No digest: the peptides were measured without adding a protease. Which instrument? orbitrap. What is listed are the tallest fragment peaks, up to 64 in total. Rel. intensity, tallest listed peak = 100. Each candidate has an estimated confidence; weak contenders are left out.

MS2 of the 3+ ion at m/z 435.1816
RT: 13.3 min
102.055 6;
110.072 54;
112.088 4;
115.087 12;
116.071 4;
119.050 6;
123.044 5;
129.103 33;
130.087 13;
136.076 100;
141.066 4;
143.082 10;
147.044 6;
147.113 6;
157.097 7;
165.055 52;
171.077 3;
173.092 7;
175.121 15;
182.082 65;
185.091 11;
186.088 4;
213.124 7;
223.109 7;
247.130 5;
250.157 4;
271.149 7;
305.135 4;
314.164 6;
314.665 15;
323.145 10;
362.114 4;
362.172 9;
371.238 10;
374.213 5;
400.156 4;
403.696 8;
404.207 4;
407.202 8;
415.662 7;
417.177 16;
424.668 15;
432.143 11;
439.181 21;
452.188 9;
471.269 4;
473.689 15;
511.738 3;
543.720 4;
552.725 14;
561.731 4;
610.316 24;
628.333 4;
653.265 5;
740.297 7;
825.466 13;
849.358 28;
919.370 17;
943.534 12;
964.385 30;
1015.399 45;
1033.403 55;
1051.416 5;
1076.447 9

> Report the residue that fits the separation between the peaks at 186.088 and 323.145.
Here the gap is 137.057, a match for histidine (H) with its residue mass of 137.059.

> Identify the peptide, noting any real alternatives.
GQHESGSGHSSAY
Estimated confidence: high, 99%

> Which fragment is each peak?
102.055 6 [Imm-E];
110.072 54 [Imm-H];
112.088 4 [?];
115.087 12 [?];
116.071 4 [?];
119.050 6 [?];
123.044 5 [?];
129.103 33 [?];
130.087 13 [?];
136.076 100 [Imm-Y];
141.066 4 [?];
143.082 10 [?];
147.044 6 [?];
147.113 6 [?];
157.097 7 [?];
165.055 52 [?];
171.077 3 [?];
173.092 7 [?];
175.121 15 [?];
182.082 65 [y1];
185.091 11 [?];
186.088 4 [b2];
213.124 7 [?];
223.109 7 [?];
247.130 5 [?];
250.157 4 [?];
271.149 7 [?];
305.135 4 [b3-H2O];
314.164 6 [?];
314.665 15 [?];
323.145 10 [b3];
362.114 4 [?];
362.172 9 [?];
371.238 10 [?];
374.213 5 [?];
400.156 4 [?];
403.696 8 [?];
404.207 4 [?];
407.202 8 [?];
415.662 7 [?];
417.177 16 [?];
424.668 15 [?];
432.143 11 [?];
439.181 21 [b9++];
452.188 9 [b4];
471.269 4 [?];
473.689 15 [b10-H2O++];
511.738 3 [?];
543.720 4 [?];
552.725 14 [b12-H2O++];
561.731 4 [b12++];
610.316 24 [?];
628.333 4 [?];
653.265 5 [?];
740.297 7 [b8];
825.466 13 [?];
849.358 28 [?];
919.370 17 [?];
943.534 12 [?];
964.385 30 [b10];
1015.399 45 [?];
1033.403 55 [b11-H2O];
1051.416 5 [b11];
1076.447 9 [?]

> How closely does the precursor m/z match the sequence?
Compared with the calculated m/z (435.1814), the error amounts to +0.4 ppm.